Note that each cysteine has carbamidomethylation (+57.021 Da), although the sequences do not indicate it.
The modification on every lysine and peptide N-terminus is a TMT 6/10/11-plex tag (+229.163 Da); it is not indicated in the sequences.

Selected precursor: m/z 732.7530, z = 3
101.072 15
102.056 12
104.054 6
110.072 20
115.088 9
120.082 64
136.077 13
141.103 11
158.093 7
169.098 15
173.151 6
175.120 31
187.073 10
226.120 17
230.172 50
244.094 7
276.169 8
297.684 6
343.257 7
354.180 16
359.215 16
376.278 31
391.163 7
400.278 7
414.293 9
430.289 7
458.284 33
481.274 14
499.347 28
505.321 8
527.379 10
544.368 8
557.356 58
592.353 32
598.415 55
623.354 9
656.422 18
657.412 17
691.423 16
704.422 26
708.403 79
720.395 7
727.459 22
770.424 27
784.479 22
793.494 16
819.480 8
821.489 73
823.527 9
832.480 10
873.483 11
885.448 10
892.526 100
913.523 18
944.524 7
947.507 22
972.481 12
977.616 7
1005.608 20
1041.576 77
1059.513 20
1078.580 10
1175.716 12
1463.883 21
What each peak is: 101.07 -> imm. Q | 102.06 -> imm. E | 104.05 -> imm. M | 110.07 -> imm. H | 230.17 -> tag ion | 297.68 -> b4^2 | 376.28 -> y1 | 481.27 -> b3 | 505.32 -> y2 | 592.35 -> y3 | 691.42 -> y4 | 708.40 -> b5 | 793.49 -> a6 | 819.48 -> y5 | 821.49 -> b6 | 892.53 -> b7 | 977.62 -> a8 | 1005.61 -> b8 | 1078.58 -> y8 | 1175.72 -> b10
Likeliest peptide: GGHINLAILGAMQVSEK (high, 90%)
Elemental formula: C91[13C]8H168N24[15N]2O27S
Calculated monoisotopic mass: 2195.2502 Da
Bonds covered: 13 of 16
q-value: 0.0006
Observed mass: 2195.237 Da
Residues whose order the peaks leave open: G1-H3, A11-M12

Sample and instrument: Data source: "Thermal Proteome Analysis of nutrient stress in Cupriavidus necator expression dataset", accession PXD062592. The sample analysed here came from Cupriavidus necator H16. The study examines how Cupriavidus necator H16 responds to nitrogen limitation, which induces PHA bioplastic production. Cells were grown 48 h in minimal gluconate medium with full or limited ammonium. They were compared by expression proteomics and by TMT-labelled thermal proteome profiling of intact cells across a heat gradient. Experimental condition: strain: H16; material: cells. The peptides come from proteins digested with trypsin. The experiment used Q Exactive as its mass spectrometer. Charge deconvolution was applied to those fragments whose charge was readable.